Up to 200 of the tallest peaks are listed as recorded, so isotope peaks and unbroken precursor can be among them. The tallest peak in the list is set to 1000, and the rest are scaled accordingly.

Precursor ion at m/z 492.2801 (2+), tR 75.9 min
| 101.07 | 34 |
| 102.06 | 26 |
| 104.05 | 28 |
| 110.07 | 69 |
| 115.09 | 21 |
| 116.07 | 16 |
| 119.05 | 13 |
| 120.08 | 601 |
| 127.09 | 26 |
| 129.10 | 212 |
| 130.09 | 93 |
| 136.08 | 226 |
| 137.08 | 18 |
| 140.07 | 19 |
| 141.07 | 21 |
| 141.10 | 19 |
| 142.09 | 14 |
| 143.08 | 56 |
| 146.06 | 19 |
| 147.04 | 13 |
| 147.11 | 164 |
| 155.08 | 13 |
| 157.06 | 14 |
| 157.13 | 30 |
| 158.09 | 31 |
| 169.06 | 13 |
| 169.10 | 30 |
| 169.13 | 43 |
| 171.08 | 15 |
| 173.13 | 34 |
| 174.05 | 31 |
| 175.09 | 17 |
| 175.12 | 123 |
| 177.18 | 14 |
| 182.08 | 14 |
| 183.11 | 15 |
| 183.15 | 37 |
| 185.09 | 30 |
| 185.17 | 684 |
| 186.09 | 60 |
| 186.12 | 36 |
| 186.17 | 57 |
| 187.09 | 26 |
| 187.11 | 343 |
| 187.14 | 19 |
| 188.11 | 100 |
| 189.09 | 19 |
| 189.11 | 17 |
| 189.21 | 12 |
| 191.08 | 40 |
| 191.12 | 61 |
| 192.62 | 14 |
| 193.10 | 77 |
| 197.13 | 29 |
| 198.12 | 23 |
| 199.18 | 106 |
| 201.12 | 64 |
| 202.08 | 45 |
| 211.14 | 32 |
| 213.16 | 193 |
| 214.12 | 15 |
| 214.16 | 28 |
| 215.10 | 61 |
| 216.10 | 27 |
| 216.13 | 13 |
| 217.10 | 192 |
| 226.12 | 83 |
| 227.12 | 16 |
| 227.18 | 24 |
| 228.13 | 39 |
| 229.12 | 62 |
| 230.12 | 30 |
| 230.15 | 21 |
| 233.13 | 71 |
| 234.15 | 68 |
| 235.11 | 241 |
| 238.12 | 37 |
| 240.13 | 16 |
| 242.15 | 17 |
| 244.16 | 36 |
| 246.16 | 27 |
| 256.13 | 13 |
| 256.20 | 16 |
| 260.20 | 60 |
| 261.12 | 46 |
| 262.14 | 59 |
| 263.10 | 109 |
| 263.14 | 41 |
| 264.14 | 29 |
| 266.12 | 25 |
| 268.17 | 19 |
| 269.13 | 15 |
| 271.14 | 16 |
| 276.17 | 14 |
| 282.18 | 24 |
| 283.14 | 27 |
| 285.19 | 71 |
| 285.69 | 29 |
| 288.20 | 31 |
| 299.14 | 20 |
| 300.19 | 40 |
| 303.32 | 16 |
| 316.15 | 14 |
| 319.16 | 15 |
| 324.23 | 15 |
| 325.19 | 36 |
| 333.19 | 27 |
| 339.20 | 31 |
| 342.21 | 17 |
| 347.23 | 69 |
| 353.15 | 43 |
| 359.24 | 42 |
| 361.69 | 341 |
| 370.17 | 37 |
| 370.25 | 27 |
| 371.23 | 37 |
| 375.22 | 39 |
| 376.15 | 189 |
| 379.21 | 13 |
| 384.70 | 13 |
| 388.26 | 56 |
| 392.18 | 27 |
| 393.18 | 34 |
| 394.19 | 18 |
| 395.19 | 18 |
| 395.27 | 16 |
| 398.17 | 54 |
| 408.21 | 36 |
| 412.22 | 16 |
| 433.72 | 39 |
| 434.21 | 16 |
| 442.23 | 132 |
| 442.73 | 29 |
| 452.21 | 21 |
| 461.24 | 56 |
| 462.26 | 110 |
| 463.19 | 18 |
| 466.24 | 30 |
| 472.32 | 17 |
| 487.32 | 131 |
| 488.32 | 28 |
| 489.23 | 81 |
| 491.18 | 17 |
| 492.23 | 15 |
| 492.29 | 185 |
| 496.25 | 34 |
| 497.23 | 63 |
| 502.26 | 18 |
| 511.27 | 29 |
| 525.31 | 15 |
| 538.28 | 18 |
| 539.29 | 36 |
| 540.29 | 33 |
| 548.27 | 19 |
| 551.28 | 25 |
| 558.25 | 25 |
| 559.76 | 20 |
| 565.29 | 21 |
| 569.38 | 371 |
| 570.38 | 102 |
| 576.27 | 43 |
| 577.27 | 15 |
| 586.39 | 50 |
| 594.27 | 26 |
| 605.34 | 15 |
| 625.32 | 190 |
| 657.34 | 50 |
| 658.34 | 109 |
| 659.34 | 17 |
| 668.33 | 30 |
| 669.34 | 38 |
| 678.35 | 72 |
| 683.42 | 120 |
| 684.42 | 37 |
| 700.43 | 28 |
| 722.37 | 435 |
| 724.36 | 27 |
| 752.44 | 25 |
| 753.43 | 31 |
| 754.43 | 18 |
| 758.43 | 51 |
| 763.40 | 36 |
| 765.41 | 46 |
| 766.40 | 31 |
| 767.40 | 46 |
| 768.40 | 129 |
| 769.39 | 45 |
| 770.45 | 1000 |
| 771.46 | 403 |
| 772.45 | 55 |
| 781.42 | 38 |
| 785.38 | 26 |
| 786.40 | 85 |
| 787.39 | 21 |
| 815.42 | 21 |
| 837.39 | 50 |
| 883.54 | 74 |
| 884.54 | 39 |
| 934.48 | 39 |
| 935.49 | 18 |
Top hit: (pyro)-QTANVVQLK [90%]
Modifications: cyclisation to pyroglutamate on the N-terminus; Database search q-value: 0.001; Residues whose order the peaks leave open: Q1-A3
Fragment assignments: 147.11 y1; 260.20 y2; 388.26 y3; 487.32 y4; 244.16 y4(2+); 586.39 y5; 700.43 y6; 398.17 b4; 497.23 b5; 724.36 b7; 129.10 y1-18; 130.09 y1-17; 370.25 y3-18; 371.23 y3-17; 683.42 y6-17; 342.21 y6-17(2+); 266.12 b3-18; 185.09 a2; 256.13 a3; 370.17 a4; 101.07 Imm-Q; 488.32 y4 iso1; 684.42 y6-17 iso1

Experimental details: Cleaved with trypsin. Fragmented by HCD.